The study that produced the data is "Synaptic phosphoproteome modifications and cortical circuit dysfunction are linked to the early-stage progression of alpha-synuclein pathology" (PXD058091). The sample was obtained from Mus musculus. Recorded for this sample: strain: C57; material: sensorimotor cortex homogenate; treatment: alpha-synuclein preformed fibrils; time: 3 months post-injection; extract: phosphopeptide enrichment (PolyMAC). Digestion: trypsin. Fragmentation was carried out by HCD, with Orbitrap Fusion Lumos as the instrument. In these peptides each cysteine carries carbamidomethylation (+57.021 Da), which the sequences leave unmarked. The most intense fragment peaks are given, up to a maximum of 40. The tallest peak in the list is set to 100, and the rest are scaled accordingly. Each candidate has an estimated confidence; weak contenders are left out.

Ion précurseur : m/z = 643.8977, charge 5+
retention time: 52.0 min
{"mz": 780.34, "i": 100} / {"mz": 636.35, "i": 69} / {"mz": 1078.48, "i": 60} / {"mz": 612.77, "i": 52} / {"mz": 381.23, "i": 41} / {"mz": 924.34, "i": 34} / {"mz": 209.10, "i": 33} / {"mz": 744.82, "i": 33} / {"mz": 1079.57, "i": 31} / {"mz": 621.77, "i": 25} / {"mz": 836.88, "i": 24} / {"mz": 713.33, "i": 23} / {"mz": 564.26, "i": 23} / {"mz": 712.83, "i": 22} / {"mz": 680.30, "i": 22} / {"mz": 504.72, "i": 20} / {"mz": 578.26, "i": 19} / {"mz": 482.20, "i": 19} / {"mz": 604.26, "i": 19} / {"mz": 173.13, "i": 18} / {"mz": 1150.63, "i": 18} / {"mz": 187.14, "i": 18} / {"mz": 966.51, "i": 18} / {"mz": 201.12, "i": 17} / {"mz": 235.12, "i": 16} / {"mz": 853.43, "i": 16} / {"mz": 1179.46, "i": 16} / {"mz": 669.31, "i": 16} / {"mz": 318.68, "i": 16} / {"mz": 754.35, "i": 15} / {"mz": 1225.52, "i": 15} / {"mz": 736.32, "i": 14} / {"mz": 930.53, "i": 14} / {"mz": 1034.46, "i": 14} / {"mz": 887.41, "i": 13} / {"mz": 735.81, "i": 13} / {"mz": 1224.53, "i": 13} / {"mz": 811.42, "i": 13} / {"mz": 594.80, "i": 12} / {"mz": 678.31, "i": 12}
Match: TPSELHNDNFSLSTIAEGSHPN[Deamidated]DDPSAPHK
Estimated confidence: 85%
Chemical formula: C136H203N39O52
Monoisotopic mass: 3214.4439 Da
Precursor mass error: +2.5 ppm
Intensity explained: 68%
Bonds covered: 12 of 29
Protein's organism: Mus musculus
Assigned peaks:
173.13 → internal SL-CO
201.12 → internal SL
235.12 → internal HP
318.68 → y6++
381.23 → y3+
504.72 → b9++
578.26 → b10++
612.77 → b11-H2O++
621.77 → b11++
636.35 → y6+
669.31 → b12-H2O++
678.31 → b12++
680.30 → y13++
712.83 → b13-H2O++
713.33 → b20+++
735.81 → y14-H2O++
736.32 → y14-H2O++ isotope
744.82 → y14++
780.34 → y15++
836.88 → y16++
887.41 → y17++
1078.48 → y10+
1224.53 → b11-H2O+
1225.52 → b11-NH3+